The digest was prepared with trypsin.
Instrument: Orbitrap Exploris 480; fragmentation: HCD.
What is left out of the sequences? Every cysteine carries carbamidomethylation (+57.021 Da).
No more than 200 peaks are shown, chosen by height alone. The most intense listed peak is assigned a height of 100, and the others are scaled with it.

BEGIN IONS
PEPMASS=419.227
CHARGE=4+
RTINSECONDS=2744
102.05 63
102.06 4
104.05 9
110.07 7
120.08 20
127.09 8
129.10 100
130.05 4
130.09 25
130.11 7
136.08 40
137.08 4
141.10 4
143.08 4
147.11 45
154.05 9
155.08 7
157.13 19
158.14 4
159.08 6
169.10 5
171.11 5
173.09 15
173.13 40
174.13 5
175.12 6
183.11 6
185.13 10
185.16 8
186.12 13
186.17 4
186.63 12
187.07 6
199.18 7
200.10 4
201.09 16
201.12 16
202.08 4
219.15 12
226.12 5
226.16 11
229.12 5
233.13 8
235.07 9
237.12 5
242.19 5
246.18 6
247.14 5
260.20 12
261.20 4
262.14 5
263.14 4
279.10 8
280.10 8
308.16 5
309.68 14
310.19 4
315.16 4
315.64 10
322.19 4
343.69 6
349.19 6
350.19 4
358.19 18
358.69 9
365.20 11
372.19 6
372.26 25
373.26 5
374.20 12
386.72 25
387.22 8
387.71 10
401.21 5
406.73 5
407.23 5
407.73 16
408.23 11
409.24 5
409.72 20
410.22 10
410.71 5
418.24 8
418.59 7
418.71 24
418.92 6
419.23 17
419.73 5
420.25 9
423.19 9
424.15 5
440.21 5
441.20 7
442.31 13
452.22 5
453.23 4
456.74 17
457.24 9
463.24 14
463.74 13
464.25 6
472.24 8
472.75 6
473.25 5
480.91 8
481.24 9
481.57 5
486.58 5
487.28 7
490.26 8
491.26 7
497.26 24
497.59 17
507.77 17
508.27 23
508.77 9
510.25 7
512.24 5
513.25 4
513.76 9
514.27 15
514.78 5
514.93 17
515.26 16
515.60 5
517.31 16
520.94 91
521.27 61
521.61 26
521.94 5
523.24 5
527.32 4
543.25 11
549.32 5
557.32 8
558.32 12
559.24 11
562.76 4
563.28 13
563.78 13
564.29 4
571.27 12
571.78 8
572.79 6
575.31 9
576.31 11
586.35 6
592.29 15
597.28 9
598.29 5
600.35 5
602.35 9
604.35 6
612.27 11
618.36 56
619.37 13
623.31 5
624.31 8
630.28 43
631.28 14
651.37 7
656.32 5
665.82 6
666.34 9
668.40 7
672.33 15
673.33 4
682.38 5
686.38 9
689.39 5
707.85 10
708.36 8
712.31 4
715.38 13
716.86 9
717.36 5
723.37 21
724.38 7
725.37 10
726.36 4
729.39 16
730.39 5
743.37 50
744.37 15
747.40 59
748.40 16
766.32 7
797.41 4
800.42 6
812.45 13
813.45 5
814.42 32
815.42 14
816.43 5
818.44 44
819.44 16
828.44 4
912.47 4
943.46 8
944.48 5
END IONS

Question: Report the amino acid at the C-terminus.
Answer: K, that is, lysine.

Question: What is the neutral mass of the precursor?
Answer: By the relation M = (m/z − 1.00728) × 4, M is 1672.879 Da.

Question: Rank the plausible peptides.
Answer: IADRAESLAETVRDK (prob. 99%)

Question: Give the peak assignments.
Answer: y1 = 147.11, y2 = 262.14, y4 = 517.31, y5 = 618.36, y5 2+ = 309.68, y6 = 747.40, y6 2+ = 374.20, y7 = 818.44, y7 2+ = 409.72, y13 3+ = 497.26, y14 3+ = 520.94, b2 = 185.13, b7 = 743.37, b7 2+ = 372.19, y1-H2O = 129.10, y1-NH3 = 130.09, y3-NH3 = 401.21, y5-H2O = 600.35, y6-H2O = 729.39, y6-H2O 2+ = 365.20, y7-H2O = 800.42, a2 = 157.13, imm(E) = 102.05, y1-H2O 13C = 130.11, a2 13C = 158.14, y5 2+ 13C = 310.19, y7 2+ 13C = 410.22, y13 3+ 13C = 497.59, y14 3+ 13C = 521.27, y14 3+ 13C2 = 521.61, y14 3+ 13C3 = 521.94, y6-H2O 13C = 730.39, b7 13C = 744.37, y6 13C = 748.40, y7 13C = 819.44

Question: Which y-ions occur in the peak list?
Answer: y1, y2, y4, y5, y6, y7, y13 and y14.

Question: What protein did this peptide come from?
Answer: YtxH domain-containing protein (GAN59_09770, A0A6I0SI10, Bacteroides thetaiotaomicron), residues 45 to 59 (shared; other genes: 1).

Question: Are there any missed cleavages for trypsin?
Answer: Cleavage was missed after R4 and R13, for a total of 2.